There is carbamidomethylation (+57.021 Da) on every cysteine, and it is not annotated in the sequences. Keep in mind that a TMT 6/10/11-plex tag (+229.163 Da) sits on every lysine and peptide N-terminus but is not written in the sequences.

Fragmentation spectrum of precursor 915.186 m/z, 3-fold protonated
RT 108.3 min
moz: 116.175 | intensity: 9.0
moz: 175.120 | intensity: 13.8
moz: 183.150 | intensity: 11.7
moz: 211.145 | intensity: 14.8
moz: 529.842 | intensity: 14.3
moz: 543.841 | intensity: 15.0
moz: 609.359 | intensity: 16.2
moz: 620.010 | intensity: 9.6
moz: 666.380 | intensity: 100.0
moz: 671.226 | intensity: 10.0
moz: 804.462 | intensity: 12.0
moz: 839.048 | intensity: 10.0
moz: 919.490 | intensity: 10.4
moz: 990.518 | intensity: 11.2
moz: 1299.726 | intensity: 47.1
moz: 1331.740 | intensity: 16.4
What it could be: {"KQGGLGSMNIPLVADLTQSISR": "90%"}
Formula: C113[13C]8H209N31[15N]2O36S
Theoretical neutral mass: 2742.5468 Da
Matched intensity: 84%
Protein: Peroxiredoxin-1 (prdx2, Q6DGJ6)
Residues: 92-113
Organism: Danio rerio
Residues the ladder does not order: K1-S7, P11-V13, L16-S21
Ions assigned:
175.120: y1
183.150: IP-CO internal
211.145: IP internal
543.841: b7^2
609.359: b8^2
666.380: b9^2
804.462: y7
919.490: y8
990.518: y9
1299.726: y12
1331.740: b9

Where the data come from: Derived from Danio rerio. Proteins were proteolysed with trypsin. The measurements were made on Q Exactive.